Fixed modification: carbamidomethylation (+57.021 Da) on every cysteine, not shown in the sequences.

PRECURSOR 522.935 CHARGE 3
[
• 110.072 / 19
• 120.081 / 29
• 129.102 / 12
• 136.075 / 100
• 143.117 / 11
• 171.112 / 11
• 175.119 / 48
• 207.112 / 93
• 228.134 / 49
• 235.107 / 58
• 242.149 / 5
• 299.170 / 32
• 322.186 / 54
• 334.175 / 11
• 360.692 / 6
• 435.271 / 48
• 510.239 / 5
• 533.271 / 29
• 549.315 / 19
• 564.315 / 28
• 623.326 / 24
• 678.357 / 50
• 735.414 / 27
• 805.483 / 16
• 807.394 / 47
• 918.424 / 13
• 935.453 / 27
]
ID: AYVQAVQENEIFR (99%)
Explained intensity: 85%; Bond coverage: 10 of 12; Neutral mass: 1565.783 Da
Ion assignments:
[
• 110.072 / 19 (?)
• 120.081 / 29 (F immonium)
• 129.102 / 12 (?)
• 136.075 / 100 (Y immonium)
• 143.117 / 11 (internal AV-CO)
• 171.112 / 11 (internal AV)
• 175.119 / 48 (y1)
• 207.112 / 93 (a2)
• 228.134 / 49 (internal VQ)
• 235.107 / 58 (b2)
• 242.149 / 5 (?)
• 299.170 / 32 (internal VQA)
• 322.186 / 54 (y2)
• 334.175 / 11 (b3)
• 360.692 / 6 (?)
• 435.271 / 48 (y3)
• 510.239 / 5 (?)
• 533.271 / 29 (b5)
• 549.315 / 19 (?)
• 564.315 / 28 (y4)
• 623.326 / 24 (?)
• 678.357 / 50 (y5)
• 735.414 / 27 (?)
• 805.483 / 16 (?)
• 807.394 / 47 (y6)
• 918.424 / 13 (y7-NH3)
• 935.453 / 27 (y7)
]

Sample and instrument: The origin of the sample is Pseudomonas putida KT2440. The sample: strain: PaW85 (KT2440 isogenic); material: whole cells; genotype: truA deletion; medium: M9 glucose + casamino acids; time: mid-log phase. Digestion enzyme: trypsin. Instrument | LTQ Orbitrap XL.